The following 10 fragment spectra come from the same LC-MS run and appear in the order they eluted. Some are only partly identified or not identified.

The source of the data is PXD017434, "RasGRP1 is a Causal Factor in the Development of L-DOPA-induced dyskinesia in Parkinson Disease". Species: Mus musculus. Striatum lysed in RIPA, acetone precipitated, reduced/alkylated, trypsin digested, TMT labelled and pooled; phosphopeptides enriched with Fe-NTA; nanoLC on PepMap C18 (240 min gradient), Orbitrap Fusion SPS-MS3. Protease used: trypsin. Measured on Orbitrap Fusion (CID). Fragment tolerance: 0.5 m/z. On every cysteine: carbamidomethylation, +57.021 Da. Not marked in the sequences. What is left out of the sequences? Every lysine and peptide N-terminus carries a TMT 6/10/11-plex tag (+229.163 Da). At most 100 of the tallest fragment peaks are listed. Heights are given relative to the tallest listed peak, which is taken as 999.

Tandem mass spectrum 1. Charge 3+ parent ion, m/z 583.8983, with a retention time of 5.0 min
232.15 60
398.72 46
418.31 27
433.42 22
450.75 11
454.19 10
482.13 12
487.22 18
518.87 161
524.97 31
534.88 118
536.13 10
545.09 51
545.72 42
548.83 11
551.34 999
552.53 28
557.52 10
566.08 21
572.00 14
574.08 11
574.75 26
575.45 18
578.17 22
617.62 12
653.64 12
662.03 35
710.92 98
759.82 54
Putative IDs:
1) AHSRDS(ph)S(ph)DSADGR, probability 0.45
2) AHSRDS(ph)SDS(ph)ADGR, probability 0.40
3) AHSRDSS(ph)DS(ph)ADGR, probability 0.05
The peaks do not settle the modification site.
Identified fragments, assuming the first:
- y2, 232.15
- y4, 418.31
- y9²⁺, 534.88
- b5²⁺, 398.72
- b11²⁺, 759.82
- b6-H3PO4²⁺, 433.42
- b11-H3PO4²⁺, 710.92
- precursor-H3PO4³⁺, 551.34
- precursor-H2O³⁺, 578.17

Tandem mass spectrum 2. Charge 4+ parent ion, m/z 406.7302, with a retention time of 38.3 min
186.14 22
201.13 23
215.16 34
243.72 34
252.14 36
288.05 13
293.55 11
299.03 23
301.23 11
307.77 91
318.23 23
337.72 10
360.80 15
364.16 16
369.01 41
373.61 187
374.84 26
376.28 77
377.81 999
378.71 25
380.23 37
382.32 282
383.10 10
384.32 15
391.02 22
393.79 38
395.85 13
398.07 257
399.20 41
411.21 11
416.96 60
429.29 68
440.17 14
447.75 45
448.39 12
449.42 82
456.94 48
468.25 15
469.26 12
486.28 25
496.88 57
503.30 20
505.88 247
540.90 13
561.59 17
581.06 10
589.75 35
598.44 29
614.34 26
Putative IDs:
1) AQGQIRS(ph)PTK, probability 0.85
2) AQGQIRSPT(ph)K, probability 0.15
The peaks do not settle the modification site.
Identified fragments, assuming the first:
- y1, 376.28
- y5²⁺, 449.42
- y6²⁺, 505.88
- y8²⁺, 598.44
- b2, 429.29
- b3, 486.28
- b4, 614.34
- b4²⁺, 307.77
- y6-H3PO4²⁺, 456.94
- precursor-H3PO4⁴⁺, 382.32

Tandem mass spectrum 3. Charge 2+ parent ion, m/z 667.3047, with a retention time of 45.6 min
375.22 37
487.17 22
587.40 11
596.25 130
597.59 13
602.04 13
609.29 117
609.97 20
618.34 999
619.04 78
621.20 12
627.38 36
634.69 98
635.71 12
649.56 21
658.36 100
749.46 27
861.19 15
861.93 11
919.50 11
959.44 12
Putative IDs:
1) STS(ph)MQDTVR, probability 0.50
2) ST(ph)SMQDTVR, probability 0.25
3) S(ph)TSMQDTVR, probability 0.20
The peaks do not settle the modification site.
Identified fragments, assuming the first:
- y6, 749.46
- b6, 959.44
- y8-H3PO4, 919.50
- b3-H3PO4, 487.17
- precursor-H2O²⁺, 658.36

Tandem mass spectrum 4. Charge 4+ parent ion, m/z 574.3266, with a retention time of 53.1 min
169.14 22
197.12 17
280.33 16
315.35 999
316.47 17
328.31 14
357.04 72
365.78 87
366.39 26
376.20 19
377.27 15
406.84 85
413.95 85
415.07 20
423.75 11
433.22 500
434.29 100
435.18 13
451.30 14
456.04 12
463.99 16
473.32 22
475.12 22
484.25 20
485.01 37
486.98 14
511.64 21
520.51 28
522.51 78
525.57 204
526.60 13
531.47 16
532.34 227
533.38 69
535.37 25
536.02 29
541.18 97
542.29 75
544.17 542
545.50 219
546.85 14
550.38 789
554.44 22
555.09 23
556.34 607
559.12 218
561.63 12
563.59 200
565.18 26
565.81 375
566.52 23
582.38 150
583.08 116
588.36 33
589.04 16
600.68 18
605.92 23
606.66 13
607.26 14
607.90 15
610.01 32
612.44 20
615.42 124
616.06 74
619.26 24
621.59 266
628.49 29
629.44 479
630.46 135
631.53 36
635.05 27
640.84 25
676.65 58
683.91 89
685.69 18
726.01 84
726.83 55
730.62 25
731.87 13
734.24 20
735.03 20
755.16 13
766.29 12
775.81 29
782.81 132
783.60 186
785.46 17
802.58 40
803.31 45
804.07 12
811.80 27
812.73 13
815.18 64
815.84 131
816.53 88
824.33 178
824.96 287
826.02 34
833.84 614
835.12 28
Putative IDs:
1) KRS(ph)PTENVNTPVGK, probability 0.95
Identified fragments:
- y2, 433.22
- y3, 532.34
- y4, 629.44
- y4²⁺, 315.35
- y5²⁺, 365.78
- b8²⁺, 726.01
- b9²⁺, 782.81
- b10²⁺, 833.84
- b10³⁺, 556.34
- b12³⁺, 621.59
- y11-H2O²⁺, 683.91
- b3-H3PO4²⁺, 406.84
- y2 13C, 434.29
- y3 13C, 533.38
- y4 13C, 630.46

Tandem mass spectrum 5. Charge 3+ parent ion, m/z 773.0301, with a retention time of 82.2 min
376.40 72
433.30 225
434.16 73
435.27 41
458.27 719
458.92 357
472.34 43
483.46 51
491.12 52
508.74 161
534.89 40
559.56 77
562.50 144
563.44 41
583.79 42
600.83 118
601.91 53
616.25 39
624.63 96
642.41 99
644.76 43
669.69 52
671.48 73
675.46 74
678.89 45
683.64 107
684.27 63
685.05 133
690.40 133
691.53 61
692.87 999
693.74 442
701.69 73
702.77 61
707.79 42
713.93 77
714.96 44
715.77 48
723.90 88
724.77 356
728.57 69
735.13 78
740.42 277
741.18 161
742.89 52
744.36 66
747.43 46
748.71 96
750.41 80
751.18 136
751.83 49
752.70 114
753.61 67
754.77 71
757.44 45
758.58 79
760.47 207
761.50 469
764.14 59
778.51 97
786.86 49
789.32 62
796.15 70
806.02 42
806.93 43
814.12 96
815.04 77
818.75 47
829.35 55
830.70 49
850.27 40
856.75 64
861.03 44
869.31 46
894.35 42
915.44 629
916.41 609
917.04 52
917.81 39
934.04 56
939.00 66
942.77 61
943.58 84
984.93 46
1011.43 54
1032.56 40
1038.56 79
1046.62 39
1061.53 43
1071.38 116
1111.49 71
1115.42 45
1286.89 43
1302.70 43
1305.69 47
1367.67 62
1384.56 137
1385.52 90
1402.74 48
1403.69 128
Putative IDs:
1) SAS(ph)QDCIETTPGAQEGK, probability 0.85
2) S(ph)ASQDCIETTPGAQEGK, probability 0.10
The peaks do not settle the modification site.
Identified fragments, assuming the first:
- y1, 376.40
- y2, 433.30
- y3, 562.50
- y4, 690.40
- y5, 761.50
- y7, 915.44
- y7²⁺, 458.27
- y8²⁺, 508.74
- y12²⁺, 760.47
- b7, 1071.38
- b8²⁺, 600.83
- b13²⁺, 814.12
- b9-H2O²⁺, 642.41
- b10-H2O, 1384.56
- b10-H2O²⁺, 692.87
- precursor-H3PO4³⁺, 740.42
- y2 13C, 434.16
- y3 13C, 563.44
- y4 13C, 691.53
- b10-H2O 13C, 1385.52

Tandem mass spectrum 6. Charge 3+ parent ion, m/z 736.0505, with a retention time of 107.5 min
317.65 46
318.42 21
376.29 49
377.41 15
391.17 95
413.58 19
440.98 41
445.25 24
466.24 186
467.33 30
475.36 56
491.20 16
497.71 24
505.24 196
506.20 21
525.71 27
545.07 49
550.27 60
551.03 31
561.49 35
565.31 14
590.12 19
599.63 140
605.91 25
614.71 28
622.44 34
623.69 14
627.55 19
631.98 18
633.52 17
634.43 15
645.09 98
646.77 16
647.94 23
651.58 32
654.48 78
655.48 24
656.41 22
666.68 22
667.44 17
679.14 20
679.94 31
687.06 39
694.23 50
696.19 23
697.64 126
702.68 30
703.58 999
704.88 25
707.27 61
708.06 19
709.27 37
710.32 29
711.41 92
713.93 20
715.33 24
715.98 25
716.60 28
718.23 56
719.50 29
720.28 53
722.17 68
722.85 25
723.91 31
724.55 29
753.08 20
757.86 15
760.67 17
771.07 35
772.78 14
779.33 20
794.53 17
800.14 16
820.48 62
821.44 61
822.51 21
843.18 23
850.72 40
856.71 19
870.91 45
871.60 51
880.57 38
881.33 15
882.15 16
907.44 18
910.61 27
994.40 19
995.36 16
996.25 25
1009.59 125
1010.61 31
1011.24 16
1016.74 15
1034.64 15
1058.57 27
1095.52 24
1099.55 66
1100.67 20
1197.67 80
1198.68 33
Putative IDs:
1) APVHFVEPLS(ph)PTGVPGHR, probability 0.99
Identified fragments:
- y4, 466.24
- y6, 622.44
- y8, 820.48
- y11, 1197.67
- y11²⁺, 599.63
- b5²⁺, 391.17
- b6, 880.57
- b7, 1009.59
- b7²⁺, 505.24
- b10-H3PO4²⁺, 645.09
- precursor-H3PO4³⁺, 703.58
- y4 13C, 467.33
- b7 13C, 1010.61
- y11 13C, 1198.68

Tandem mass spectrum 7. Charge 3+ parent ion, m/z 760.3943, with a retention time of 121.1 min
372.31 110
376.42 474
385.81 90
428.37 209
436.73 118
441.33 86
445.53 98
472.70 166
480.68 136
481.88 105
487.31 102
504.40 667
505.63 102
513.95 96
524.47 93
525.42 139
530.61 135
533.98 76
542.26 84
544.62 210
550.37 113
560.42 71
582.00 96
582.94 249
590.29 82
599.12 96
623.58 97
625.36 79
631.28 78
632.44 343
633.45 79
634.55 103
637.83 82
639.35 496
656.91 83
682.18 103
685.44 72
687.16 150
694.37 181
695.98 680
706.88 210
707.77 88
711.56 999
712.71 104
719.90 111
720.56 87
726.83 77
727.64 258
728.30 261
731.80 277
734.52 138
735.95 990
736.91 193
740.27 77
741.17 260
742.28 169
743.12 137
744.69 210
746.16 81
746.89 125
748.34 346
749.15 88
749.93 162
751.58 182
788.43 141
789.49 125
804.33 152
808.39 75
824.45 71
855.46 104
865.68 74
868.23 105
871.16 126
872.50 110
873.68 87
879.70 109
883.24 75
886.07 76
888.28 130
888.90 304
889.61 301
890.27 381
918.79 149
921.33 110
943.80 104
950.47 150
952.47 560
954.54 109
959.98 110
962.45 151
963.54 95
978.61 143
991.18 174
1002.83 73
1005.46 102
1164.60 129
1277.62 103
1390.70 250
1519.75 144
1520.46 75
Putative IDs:
1) AAS(ph)PPASASDLIEQQQK, probability 0.95
Identified fragments:
- y1, 376.42
- y2, 504.40
- y3, 632.44
- y5, 889.61
- y6, 1002.83
- y14²⁺, 871.16
- y15²⁺, 954.54
- b2, 372.31
- b8, 962.45
- b9²⁺, 525.42
- b10, 1164.60
- b10²⁺, 582.94
- b11, 1277.62
- b11²⁺, 639.35
- b12, 1390.70
- b12²⁺, 695.98
- b13, 1519.75
- b14²⁺, 824.45
- b15²⁺, 888.90
- b16²⁺, 952.47
- y5-NH3, 872.50
- b3-H3PO4, 441.33
- b10-H3PO4²⁺, 533.98
- b11-H3PO4²⁺, 590.29
- b13-H3PO4²⁺, 711.56
- b13-H2O²⁺, 751.58
- y3 13C, 633.45
- b8 13C, 963.54

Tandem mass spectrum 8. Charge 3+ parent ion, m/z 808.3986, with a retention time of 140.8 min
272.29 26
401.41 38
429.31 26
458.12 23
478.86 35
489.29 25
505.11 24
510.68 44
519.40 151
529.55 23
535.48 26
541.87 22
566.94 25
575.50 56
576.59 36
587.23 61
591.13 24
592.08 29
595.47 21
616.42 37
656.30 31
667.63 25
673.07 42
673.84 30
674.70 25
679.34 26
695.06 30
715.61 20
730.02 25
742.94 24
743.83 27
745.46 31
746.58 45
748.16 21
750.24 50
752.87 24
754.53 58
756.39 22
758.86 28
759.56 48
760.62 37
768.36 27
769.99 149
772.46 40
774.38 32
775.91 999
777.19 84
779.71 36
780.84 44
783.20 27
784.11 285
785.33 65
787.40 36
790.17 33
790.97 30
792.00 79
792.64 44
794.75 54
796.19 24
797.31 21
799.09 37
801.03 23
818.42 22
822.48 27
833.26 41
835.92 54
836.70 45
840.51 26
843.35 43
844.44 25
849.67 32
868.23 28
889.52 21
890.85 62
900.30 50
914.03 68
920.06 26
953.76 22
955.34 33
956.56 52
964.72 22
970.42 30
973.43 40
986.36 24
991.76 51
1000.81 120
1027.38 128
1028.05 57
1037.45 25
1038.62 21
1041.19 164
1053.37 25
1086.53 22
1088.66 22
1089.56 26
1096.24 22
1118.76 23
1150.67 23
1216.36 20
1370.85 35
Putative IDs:
1) SLSPAATVTAELHYEQGS(ph)PR, probability 0.95
Identified fragments:
- y2, 272.29
- y8, 1053.37
- y13²⁺, 784.11
- b6, 756.39
- b8, 956.56
- b12, 1370.85
- y7-H3PO4, 818.42
- b18-H3PO4²⁺, 1027.38
- a3, 489.29
- precursor-H3PO4³⁺, 775.91

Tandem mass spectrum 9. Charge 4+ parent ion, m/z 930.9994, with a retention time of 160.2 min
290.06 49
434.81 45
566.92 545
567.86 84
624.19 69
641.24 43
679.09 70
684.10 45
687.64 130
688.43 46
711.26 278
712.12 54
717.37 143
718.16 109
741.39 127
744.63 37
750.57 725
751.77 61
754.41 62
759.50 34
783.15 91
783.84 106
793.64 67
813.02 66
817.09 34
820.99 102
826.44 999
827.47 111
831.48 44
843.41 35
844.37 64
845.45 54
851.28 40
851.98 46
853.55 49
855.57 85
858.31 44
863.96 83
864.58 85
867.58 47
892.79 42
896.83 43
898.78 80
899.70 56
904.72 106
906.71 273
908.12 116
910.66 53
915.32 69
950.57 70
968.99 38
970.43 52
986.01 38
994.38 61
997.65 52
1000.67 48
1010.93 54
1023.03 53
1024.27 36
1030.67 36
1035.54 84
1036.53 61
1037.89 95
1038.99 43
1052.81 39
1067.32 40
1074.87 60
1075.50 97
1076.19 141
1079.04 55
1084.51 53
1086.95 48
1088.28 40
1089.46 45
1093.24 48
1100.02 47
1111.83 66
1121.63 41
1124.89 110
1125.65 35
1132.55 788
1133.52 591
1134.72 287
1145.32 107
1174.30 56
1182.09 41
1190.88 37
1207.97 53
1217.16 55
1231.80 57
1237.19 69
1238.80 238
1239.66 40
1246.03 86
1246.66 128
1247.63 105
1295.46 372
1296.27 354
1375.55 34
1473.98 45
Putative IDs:
1) EKPVIQHS(ph)IDYQTAVVEIPPALIVHDDR, probability 0.75
2) EKPVIQHSIDYQT(ph)AVVEIPPALIVHDDR, probability 0.15
3) EKPVIQHSIDY(ph)QTAVVEIPPALIVHDDR, probability 0.05
The peaks do not settle the modification site.
Identified fragments, assuming the first:
- y2, 290.06
- y5, 641.24
- y6, 754.41
- y7, 867.58
- y9, 1035.54
- y10²⁺, 566.92
- y19²⁺, 1076.19
- b15²⁺, 1124.89
- b16²⁺, 1174.30
- b16³⁺, 783.15
- b17²⁺, 1238.80
- b17³⁺, 826.44
- b18²⁺, 1295.46
- b18-H3PO4²⁺, 1246.66
- b14³⁺ or b15-H3PO4³⁺, 717.37
- b18³⁺ or y16-H2O²⁺, 863.96
- b14²⁺ or b15-H3PO4²⁺, 1075.50
- y10 or y20²⁺, 1132.55
- precursor-H3PO4⁴⁺, 906.71
- y9 13C, 1036.53

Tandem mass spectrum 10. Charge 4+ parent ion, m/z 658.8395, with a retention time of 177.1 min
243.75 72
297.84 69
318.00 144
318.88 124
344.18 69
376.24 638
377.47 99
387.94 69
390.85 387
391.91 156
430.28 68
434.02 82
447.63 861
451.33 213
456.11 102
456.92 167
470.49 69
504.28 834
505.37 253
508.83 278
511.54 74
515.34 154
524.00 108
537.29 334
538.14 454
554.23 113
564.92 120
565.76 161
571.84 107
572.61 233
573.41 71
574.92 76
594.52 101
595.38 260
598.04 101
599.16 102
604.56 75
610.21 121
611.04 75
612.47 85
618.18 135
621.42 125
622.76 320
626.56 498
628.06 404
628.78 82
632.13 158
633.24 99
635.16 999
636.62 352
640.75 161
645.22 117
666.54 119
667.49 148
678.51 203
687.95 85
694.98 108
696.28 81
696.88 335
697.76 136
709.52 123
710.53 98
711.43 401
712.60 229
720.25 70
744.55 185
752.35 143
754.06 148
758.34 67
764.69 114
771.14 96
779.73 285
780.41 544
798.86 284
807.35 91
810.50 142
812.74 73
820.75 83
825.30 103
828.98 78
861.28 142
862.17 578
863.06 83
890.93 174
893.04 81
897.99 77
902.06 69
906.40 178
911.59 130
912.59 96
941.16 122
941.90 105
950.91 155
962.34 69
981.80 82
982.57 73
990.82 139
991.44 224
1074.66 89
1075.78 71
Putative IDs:
1) LPTAVSLYS(ph)PTDEQSVMQK, probability 0.85
2) LPTAVSLYSPTDEQS(ph)VMQK, probability 0.10
The peaks do not settle the modification site.
Identified fragments, assuming the first:
- y1, 376.24
- y2, 504.28
- y3, 635.16
- y10²⁺, 696.28
- y11²⁺, 779.73
- y12²⁺, 861.28
- b5, 711.43
- b7, 911.59
- b8, 1074.66
- b11²⁺, 720.25
- b14²⁺, 906.40
- b9-H2O²⁺ or b4, 612.47
- y2 13C, 505.37
- b5 13C, 712.60
- b7 13C, 912.59
- b8 13C, 1075.78